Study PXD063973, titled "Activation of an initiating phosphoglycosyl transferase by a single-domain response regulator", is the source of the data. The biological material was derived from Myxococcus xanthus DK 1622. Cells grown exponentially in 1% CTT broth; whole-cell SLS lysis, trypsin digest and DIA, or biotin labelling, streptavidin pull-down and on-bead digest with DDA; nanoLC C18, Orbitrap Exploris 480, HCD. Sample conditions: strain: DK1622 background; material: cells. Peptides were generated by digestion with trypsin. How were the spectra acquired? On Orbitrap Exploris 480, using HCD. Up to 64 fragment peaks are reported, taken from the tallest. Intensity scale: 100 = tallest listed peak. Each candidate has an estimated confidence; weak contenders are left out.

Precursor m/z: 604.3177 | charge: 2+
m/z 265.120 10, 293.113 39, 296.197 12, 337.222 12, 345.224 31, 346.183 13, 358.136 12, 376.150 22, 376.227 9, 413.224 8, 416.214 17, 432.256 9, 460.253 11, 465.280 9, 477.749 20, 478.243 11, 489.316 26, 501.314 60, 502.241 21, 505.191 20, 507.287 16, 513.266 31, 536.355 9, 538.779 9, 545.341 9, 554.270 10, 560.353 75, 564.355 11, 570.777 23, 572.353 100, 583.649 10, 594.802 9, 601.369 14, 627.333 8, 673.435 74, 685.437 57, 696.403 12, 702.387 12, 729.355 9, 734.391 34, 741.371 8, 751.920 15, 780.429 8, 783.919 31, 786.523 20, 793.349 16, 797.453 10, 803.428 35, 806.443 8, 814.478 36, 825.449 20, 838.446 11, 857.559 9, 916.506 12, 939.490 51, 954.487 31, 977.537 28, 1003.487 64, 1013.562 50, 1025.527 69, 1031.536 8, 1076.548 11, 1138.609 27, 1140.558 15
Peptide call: ETYEIAGVLGR
How sure: confident, 99%
Other candidates: nothing close
Molecular formula: C53H86N14O18; Error: -3.0 ppm; Backbone bonds with an ion: 6 of 10; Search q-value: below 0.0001; Organism: Myxococcus xanthus; Observed mass: 1206.621 Da; Residues the ladder does not order: E1-T2, G7-V8, L9-R11
What each peak is: y3 at 345.224 | b3-18 at 376.150 | y5 at 501.314 | b4-18 at 505.191 | y6 at 572.353 | y7 at 685.437 | y8-17 at 797.453 | y8 at 814.478 | y9 at 977.537
Probably mixed in: QLKEQVAPLSDAELLR, charge 3, m/z 604.01; its peaks: y5 at 601.369 | y7 at 803.428 | y8 at 916.506 | y9 at 1013.562